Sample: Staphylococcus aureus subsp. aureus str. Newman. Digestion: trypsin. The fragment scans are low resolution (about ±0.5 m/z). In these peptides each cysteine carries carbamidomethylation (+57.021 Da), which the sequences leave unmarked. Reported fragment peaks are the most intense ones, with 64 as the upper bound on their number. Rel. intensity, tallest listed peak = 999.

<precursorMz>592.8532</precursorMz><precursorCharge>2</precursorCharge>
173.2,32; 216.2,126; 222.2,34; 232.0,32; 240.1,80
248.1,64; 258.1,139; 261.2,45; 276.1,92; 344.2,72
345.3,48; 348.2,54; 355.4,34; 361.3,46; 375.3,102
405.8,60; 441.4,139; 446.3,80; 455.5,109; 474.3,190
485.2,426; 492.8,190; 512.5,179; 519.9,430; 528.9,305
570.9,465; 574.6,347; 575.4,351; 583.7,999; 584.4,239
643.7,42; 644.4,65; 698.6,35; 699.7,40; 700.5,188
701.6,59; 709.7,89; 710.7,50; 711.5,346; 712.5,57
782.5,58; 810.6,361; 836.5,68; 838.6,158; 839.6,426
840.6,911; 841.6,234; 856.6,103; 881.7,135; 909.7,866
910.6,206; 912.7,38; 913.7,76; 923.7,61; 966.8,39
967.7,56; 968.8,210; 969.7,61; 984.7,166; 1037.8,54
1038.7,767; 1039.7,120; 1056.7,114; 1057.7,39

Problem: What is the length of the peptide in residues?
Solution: Residues: 10.

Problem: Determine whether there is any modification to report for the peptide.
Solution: None to report.

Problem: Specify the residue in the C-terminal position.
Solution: Lysine (K)

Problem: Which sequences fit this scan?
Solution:
  TVKRPEVVEK - 0.99

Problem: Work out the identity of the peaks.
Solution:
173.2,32 [a2]; 216.2,126 [?]; 222.2,34 [?]; 232.0,32 [?]; 240.1,80 [?]
248.1,64 [?]; 258.1,139 [?]; 261.2,45 [?]; 276.1,92 [?]; 344.2,72 [?]
345.3,48 [?]; 348.2,54 [?]; 355.4,34 [?]; 361.3,46 [?]; 375.3,102 [y3]
405.8,60 [?]; 441.4,139 [?]; 446.3,80 [?]; 455.5,109 [b8++]; 474.3,190 [y4]
485.2,426 [?]; 492.8,190 [y8++]; 512.5,179 [?]; 519.9,430 [b9++]; 528.9,305 [?]
570.9,465 [?]; 574.6,347 [?]; 575.4,351 [?]; 583.7,999 [prec-H2O++]; 584.4,239 [?]
643.7,42 [?]; 644.4,65 [?]; 698.6,35 [?]; 699.7,40 [?]; 700.5,188 [y6]
701.6,59 [y6 isotope]; 709.7,89 [?]; 710.7,50 [?]; 711.5,346 [b6]; 712.5,57 [b6 isotope]
782.5,58 [?]; 810.6,361 [b7]; 836.5,68 [?]; 838.6,158 [y7-H2O]; 839.6,426 [?]
840.6,911 [?]; 841.6,234 [?]; 856.6,103 [y7]; 881.7,135 [a8]; 909.7,866 [b8]
910.6,206 [b8 isotope]; 912.7,38 [?]; 913.7,76 [?]; 923.7,61 [?]; 966.8,39 [y8-H2O]
967.7,56 [y8-NH3]; 968.8,210 [?]; 969.7,61 [?]; 984.7,166 [y8]; 1037.8,54 [?]
1038.7,767 [b9]; 1039.7,120 [b9 isotope]; 1056.7,114 [?]; 1057.7,39 [?]

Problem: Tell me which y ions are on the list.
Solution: y3, y4, y6, y7 and y8.

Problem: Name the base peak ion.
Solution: At m/z 583.7: prec-H2O++, corresponding to the whole peptide after loss of water.